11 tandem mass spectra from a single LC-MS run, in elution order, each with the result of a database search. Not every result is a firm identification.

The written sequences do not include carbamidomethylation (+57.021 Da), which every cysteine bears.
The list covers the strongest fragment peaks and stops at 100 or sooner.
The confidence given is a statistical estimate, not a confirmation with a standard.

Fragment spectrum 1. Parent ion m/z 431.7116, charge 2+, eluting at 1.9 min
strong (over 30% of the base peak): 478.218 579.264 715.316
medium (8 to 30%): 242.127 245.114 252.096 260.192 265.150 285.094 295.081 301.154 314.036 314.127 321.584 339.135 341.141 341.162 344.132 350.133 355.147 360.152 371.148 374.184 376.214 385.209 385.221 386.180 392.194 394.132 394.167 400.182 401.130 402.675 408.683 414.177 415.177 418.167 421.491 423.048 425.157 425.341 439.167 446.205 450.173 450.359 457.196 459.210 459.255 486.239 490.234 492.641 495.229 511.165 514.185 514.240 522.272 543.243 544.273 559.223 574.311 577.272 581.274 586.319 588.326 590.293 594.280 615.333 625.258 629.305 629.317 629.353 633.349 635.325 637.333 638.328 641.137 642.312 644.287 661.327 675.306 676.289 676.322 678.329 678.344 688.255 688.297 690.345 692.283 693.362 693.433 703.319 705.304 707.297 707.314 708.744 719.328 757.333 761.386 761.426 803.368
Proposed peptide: SPVTTSDR
Certainty: 40%
Next best: something unlisted, 60%
Peaks accounted for: 478.218 (y4); 579.264 (y5 +T); 678.344 (y6 +V); 385.209 (b4); 360.152 (y3-NH3); 661.327 (y6-NH3)

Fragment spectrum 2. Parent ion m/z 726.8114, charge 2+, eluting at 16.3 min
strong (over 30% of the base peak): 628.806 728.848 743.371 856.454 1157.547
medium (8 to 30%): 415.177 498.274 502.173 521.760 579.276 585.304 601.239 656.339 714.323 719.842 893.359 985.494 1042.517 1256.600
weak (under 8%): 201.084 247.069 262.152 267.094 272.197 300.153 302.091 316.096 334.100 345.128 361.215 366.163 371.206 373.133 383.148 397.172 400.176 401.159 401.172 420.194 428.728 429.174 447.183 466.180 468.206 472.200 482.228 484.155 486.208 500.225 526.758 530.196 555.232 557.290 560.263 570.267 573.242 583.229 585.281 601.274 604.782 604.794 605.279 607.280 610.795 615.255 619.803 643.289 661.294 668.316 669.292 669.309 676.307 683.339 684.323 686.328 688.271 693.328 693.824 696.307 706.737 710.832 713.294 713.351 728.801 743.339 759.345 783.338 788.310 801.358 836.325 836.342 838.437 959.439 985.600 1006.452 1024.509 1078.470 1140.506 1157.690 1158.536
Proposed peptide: MN[Deamidated]SLLGCAPHQHS
Certainty: 85%
Next best: something unlisted, 15%
Calculated mass: 1451.6286 Da
Precursor error: -14.0 ppm
Share of listed intensity explained: 9%
Peaks accounted for: 605.279 (y5); 676.307 (y6 +A); 836.342 (y7 +C); 893.359 (y8 +G); 1006.452 (y9 +L); 560.263 (y10(2+) +L); 661.294 (y12(2+) +N[Deamidated]S); 247.069 (b2 +MN[Deamidated]); 334.100 (b3 +S); 447.183 (b4 +L); 316.096 (b3-H2O); 429.174 (b4-H2O)

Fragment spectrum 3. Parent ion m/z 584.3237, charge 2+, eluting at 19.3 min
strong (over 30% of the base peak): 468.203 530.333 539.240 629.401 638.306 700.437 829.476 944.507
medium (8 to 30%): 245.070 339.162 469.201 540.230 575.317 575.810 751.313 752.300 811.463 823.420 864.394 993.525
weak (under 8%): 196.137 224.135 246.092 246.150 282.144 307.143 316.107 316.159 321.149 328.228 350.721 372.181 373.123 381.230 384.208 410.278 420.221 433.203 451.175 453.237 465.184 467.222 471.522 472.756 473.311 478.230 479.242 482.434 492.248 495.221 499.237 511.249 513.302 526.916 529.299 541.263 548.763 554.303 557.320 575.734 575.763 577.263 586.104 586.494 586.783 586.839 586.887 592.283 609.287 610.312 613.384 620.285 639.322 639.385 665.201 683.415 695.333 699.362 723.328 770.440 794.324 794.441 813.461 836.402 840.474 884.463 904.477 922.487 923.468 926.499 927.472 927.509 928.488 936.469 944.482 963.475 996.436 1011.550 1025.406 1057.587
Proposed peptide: unassigned

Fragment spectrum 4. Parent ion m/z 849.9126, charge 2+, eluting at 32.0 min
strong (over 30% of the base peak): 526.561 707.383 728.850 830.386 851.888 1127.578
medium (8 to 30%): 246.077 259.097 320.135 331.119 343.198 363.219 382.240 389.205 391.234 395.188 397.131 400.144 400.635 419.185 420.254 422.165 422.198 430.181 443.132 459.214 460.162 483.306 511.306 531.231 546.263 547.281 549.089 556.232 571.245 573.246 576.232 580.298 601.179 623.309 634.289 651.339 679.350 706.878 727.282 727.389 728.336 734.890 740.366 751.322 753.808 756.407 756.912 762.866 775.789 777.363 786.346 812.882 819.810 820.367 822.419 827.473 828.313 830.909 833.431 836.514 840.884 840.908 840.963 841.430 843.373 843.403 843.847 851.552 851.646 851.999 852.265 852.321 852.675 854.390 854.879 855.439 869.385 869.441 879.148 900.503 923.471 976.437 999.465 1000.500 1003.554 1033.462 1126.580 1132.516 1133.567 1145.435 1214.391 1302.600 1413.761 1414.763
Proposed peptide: SNEEIKEFAAGYNVK
Certainty: 75%
Next best: something unlisted, 25%
Peaks accounted for: 580.298 (y5); 651.339 (y6 +A); 869.441 (y8 +FA); 1126.580 (y10 +KE); 331.119 (b3 +SNE); 460.162 (b4 +E); 573.246 (b5 +I); 830.386 (b7 +KE); 343.198 (y3-NH3); 740.366 (y13-H2O(2+)); 443.132 (b4-NH3); 840.908 (p-H2O(2+))

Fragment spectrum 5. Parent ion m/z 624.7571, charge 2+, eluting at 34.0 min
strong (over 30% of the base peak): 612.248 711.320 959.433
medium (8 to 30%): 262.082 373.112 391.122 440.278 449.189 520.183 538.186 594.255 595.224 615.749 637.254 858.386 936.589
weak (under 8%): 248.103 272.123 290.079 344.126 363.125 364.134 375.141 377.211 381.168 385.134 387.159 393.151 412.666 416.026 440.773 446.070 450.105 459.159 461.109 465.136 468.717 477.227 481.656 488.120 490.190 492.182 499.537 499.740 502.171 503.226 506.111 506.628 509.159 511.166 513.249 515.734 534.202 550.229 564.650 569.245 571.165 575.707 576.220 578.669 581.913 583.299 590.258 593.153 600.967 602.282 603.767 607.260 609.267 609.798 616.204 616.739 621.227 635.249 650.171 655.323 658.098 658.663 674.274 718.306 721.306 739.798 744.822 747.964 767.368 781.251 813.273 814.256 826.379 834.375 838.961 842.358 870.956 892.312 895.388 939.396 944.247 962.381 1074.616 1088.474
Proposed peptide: CETFVYGGCR
Certainty: 99%
Calculated mass: 1247.5063 Da
Precursor error: -5.3 ppm
Share of listed intensity explained: 49%
Peaks accounted for: 449.189 (y4); 612.248 (y5 +Y); 711.320 (y6 +V); 858.386 (y7 +F); 959.433 (y8 +T); 1088.474 (y9 +E); 290.079 (b2 +CE); 391.122 (b3 +T); 538.186 (b4 +F); 637.254 (b5 +V); 375.141 (y3-NH3); 595.224 (y5-NH3); 373.112 (b3-H2O); 520.183 (b4-H2O); 262.082 (a2); 363.125 (a3); 609.267 (a5); 615.749 (p-H2O(2+)); 477.227 (int(ETFV))

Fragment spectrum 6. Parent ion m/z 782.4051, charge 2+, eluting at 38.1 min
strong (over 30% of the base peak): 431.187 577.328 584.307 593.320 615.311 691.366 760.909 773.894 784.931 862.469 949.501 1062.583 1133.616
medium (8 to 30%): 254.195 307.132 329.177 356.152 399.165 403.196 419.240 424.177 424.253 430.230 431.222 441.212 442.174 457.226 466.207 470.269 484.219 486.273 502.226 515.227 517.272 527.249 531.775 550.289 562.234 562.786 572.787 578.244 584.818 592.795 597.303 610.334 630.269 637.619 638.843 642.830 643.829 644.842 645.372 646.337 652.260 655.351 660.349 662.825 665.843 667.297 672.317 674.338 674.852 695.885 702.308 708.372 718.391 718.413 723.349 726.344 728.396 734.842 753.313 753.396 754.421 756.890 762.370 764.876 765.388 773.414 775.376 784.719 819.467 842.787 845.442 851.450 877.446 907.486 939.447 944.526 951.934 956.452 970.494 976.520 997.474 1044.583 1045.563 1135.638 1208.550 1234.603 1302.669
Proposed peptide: MLGEALSK[Carbamyl]NPGYIK
Certainty: 90%
Calculated mass: 1562.8127 Da
Precursor error: -10.9 ppm
Share of listed intensity explained: 34%
Peaks accounted for: 577.328 (y5); 691.366 (y6 +N); 862.469 (y7 +K[Carbamyl]); 949.501 (y8 +S); 1062.583 (y9 +L); 1133.616 (y10 +A); 660.349 (y12(2+) +GE); 431.187 (b4); 502.226 (b5 +A); 615.311 (b6 +L); 674.338 (y6-NH3); 845.442 (y7-NH3); 1045.563 (y9-NH3); 708.372 (y13-NH3(2+)); 484.219 (b5-H2O); 597.303 (b6-H2O); 403.196 (a4); 773.894 (p-NH3(2+)); 431.222 (int(PGYI))

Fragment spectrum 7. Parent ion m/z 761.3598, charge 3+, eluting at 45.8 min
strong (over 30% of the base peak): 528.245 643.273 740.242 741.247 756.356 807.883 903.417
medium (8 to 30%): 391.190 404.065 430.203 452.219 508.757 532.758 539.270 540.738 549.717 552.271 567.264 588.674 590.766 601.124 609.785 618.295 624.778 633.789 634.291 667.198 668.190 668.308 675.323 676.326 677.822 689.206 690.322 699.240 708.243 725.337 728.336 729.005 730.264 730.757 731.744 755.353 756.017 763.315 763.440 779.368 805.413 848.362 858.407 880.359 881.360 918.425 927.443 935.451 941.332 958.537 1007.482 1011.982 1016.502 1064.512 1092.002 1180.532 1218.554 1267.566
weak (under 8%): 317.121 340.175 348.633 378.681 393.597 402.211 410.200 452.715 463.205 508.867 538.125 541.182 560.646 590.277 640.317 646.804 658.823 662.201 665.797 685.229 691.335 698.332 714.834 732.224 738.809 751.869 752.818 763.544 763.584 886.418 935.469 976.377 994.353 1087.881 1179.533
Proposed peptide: VCGIHTGPLEDSLFLDHSER
Certainty: 99%
Calculated mass: 2281.0797 Da
Precursor error: -9.7 ppm
Share of listed intensity explained: 46%
Peaks accounted for: 391.190 (y3 +SER); 528.245 (y4 +H); 643.273 (y5 +D); 756.356 (y6 +L); 378.681 (y6(2+)); 903.417 (y7 +F); 452.219 (y7(2+)); 1016.502 (y8 +L); 508.757 (y8(2+)); 552.271 (y9(2+) +S); 1218.554 (y10 +D); 609.785 (y10(2+)); 779.368 (y13(2+) +PLE); 807.883 (y14(2+) +G); 858.407 (y15(2+) +T); 1011.982 (y18(2+) +GIH); 1092.002 (y19(2+) +C); 728.336 (y19(3+)); 317.121 (b3 +VCG); 430.203 (b4 +I); 567.264 (b5 +H); 668.308 (b6 +T); 725.337 (b7 +G); 935.469 (b9 +PL); 1064.512 (b10 +E); 532.758 (b10(2+)); 1179.533 (b11 +D); 590.277 (b11(2+)); 633.789 (b12(2+) +S); 690.322 (b13(2+) +L); 665.797 (y11-NH3(2+)); 918.425 (y16-NH3(2+)); 624.778 (b12-H2O(2+)); 402.211 (a4); 539.270 (a5); 640.317 (a6); 755.353 (p-H2O(3+)); 1180.532 (b11 isotope)

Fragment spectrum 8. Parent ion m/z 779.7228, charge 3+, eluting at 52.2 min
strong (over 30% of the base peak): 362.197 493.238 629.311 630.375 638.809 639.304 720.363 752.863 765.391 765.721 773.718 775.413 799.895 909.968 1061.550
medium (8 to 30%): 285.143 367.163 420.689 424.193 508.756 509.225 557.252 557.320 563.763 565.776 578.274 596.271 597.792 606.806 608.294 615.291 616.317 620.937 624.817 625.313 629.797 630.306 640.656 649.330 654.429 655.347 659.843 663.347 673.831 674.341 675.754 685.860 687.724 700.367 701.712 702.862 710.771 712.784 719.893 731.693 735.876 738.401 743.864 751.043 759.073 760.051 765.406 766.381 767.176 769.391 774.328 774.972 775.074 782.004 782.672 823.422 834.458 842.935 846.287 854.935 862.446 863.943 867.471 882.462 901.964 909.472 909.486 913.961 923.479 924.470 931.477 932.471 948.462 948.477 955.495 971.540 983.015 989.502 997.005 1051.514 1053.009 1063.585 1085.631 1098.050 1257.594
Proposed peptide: EFVTHPK[Carbamyl]WAHLDIAGVMTNK
Certainty: 30%
Next best: [Carbamyl]-EFVTHPKWAHLDIAGVMTNK, 5%; something unlisted, 65%
The peaks do not settle the modification site.
Peaks accounted for, taking the likeliest candidate: 362.197 (y3 +TNK); 493.238 (y4 +M); 649.330 (y6 +GV); 720.363 (y7 +A); 948.477 (y9 +DI); 1061.550 (y10 +L); 862.446 (y15(2+)); 638.809 (b10(2+)); 752.863 (b12(2+) +LD); 596.271 (b5-H2O); 1051.514 (b8-NH3); 629.797 (b10-H2O(2+)); 630.306 (b10-NH3(2+)); 743.864 (b12-H2O(2+)); 913.961 (b16-H2O(2+)); 773.718 (p-H2O(3+))

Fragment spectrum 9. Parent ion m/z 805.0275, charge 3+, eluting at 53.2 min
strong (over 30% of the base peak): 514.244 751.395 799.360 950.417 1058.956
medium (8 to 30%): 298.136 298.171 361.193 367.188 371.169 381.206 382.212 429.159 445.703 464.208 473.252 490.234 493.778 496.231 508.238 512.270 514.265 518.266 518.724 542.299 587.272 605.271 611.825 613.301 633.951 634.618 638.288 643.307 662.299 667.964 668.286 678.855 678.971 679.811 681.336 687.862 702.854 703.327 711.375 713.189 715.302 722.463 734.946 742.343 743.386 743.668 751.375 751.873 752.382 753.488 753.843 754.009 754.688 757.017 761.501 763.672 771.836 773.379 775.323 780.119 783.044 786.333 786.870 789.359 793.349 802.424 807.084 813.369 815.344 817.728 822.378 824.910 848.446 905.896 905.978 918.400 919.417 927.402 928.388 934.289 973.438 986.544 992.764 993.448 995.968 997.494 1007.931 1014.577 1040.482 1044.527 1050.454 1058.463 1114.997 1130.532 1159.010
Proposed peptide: PSITDPNFINNCLDAHNEWR
Certainty: 90%
Calculated mass: 2412.0917 Da
Precursor error: -12.8 ppm
Share of listed intensity explained: 30%
Peaks accounted for: 361.193 (y2 +WR); 490.234 (y3 +E); 371.169 (y5(2+) +HN); 927.402 (y7 +DA); 1040.482 (y8 +L); 950.417 (y15(2+)); 1007.931 (y16(2+) +D); 1058.463 (y17(2+) +T); 1114.997 (y18(2+) +I); 743.668 (y18(3+)); 298.171 (b3 +PSI); 514.244 (b5 +TD); 381.206 (b4-H2O); 496.231 (b5-H2O); 799.360 (p-NH3(3+))

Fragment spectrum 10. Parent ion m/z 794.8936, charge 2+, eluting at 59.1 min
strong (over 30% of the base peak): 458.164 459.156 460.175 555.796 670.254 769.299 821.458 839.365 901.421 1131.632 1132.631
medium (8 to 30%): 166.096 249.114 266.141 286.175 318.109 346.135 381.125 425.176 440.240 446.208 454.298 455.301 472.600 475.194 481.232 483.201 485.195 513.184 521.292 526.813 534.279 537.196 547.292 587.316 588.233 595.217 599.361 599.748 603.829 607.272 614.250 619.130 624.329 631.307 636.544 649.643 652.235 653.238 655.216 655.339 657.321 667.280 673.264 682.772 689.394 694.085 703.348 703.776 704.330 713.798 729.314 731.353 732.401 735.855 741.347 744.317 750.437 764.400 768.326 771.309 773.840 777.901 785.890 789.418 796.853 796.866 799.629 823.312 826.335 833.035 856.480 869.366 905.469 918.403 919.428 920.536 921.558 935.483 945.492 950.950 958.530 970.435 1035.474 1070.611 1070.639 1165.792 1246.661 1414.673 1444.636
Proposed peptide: no peptide assigned

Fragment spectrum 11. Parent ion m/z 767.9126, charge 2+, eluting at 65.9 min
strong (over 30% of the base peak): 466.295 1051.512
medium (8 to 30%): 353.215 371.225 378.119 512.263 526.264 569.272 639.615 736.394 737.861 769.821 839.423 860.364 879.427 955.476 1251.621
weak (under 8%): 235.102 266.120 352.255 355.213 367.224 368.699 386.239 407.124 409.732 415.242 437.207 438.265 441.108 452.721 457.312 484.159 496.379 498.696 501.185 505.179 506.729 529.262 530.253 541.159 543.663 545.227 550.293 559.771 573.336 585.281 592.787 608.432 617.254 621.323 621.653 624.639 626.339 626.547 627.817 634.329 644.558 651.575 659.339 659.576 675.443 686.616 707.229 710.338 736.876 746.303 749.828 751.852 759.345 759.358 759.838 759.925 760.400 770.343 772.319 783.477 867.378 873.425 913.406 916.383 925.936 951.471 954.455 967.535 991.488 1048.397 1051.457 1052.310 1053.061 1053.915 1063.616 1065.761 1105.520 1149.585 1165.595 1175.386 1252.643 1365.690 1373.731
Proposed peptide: AVISLPSMYEGLVR
Certainty: 90%
Calculated mass: 1533.8225 Da
Precursor error: -7.7 ppm
Share of listed intensity explained: 32%
Peaks accounted for: 573.336 (y5); 736.394 (y6 +Y); 954.455 (y8 +SM); 1051.512 (y9 +P); 526.264 (y9(2+)); 1251.621 (y11 +SL); 371.225 (b4); 353.215 (b4-H2O); 466.295 (b5-H2O)

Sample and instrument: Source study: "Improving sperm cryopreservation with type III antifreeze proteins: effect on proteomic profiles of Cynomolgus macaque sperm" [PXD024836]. Sample details: organism: Macaca fascicularis; material: sperm. The digesting enzyme was trypsin. The instrument in this experiment was timsTOF Pro.